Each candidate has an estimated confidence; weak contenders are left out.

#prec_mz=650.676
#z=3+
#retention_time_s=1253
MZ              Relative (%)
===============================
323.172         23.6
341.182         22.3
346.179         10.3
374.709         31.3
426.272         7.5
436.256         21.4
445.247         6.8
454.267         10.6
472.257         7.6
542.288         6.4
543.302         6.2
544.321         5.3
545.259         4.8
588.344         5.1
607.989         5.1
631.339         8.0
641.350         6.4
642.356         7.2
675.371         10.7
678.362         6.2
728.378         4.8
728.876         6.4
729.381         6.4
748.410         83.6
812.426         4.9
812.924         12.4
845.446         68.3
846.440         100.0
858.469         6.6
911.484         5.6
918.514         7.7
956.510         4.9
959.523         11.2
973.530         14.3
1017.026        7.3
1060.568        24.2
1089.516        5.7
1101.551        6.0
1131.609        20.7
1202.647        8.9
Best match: VM(ox)VVVSDTGQGIPPEHLR (confidence 0.90)
Molecular formula: C84H140N24O27S
Calculated mass: 1949.0040 Da
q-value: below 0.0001
From protein: histidine kinase (MXAN_0612, Q1DEP3)
Position in protein: 642-659
Organism: Myxococcus xanthus
Observed mass: 1949.006 Da
Identified fragments: 748.410 (y6), 374.709 (y6(2+)), 918.514 (y8), 346.179 (b3), 445.247 (b4), 544.321 (b5), 1089.516 (b11)

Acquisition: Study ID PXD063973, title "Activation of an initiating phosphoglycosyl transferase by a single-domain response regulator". organism=Myxococcus xanthus DK 1622. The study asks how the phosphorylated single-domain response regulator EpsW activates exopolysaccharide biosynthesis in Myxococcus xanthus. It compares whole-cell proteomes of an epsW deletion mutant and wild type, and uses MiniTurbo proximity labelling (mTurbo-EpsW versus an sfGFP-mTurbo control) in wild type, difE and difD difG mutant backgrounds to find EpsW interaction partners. Sample conditions: strain: DK1622 background; material: cells. Digestion protease: trypsin. Recorded with HCD fragmentation (instrument: Orbitrap Exploris 480).